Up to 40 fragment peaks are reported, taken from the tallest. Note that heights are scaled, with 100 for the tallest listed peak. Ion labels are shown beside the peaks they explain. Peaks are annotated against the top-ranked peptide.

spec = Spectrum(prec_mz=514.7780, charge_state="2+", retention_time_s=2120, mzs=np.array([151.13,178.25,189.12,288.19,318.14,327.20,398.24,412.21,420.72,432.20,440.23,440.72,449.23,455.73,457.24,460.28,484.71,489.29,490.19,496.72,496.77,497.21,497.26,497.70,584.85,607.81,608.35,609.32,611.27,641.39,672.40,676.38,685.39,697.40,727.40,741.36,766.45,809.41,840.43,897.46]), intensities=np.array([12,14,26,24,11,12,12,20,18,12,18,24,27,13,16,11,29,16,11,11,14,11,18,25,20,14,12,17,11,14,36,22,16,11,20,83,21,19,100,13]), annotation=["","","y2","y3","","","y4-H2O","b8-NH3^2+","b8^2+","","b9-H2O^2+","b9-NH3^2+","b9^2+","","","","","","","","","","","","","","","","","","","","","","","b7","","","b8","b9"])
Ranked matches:
1) GRLDNGQVGL [probable, 90%]
Monoisotopic mass: 1027.5411 Da
Precursor mass error: +0.4 ppm
Intensity explained: 44%
Bond coverage: 3 of 9
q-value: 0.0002

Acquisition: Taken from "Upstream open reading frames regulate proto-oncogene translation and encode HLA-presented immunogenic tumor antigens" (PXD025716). This one is from Homo sapiens. The sample: material: CD34-enriched hematopoietic progenitor cells from mobilized blood; clinical group: benign (no hematological malignancy); extract: HLA class I peptides (W6/32 immunoaffinity); method: nano-LC-MS/MS, Orbitrap Fusion Lumos, CID, positive. Was there a digestion step? No, the peptides were measured without protease treatment. How were the ions fragmented? By CID.